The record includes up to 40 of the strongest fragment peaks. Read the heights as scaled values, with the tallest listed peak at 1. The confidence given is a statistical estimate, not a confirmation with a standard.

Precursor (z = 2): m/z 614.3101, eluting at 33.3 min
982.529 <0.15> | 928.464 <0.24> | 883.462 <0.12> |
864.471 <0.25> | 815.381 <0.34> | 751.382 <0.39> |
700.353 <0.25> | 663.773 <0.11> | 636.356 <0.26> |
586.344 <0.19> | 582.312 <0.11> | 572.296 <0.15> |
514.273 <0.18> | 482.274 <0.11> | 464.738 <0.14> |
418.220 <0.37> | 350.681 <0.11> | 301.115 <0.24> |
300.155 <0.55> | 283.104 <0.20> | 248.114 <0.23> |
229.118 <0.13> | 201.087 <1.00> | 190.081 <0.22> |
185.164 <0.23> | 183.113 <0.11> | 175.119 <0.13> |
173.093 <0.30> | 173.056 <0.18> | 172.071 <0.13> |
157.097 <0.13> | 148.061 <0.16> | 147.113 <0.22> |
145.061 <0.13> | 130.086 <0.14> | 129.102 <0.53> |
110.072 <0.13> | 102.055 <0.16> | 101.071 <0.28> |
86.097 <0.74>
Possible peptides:
- AEVLDGAHLM[+15.9949]R	99%
Intensity explained: 61% | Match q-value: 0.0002 | Protein: gamma-butyrobetaine dioxygenase (BBOX1, F1N4U6) | Species: Bos taurus | Observed mass: 1226.606 Da
Ions assigned: 86.097: immonium L/I, 102.055: immonium E, 110.072: immonium H, 145.061: internal-DG-CO, 173.056: internal-DG, 173.093: a2, 175.119: y1, 201.087: b2, 229.118: internal-EV, 300.155: b3, 350.681: y6²⁺, 464.738: y8²⁺, 482.274: y9-CH4SO²⁺, 514.273: y9²⁺, 572.296: y4, 582.312: prec-CH4SO²⁺, 636.356: y6-CH4SO, 700.353: y6, 751.382: y7-CH4SO, 815.381: y7, 864.471: y8-CH4SO, 928.464: y8

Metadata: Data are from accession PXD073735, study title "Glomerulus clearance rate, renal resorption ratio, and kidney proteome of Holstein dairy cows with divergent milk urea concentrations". Species of origin: Bos taurus. Recorded for this sample: strain: German Holstein; material: kidney cortex and medulla; medium: total mixed ration, 15% crude protein. The protease used was trypsin. Mass spectrometer: Q Exactive HF.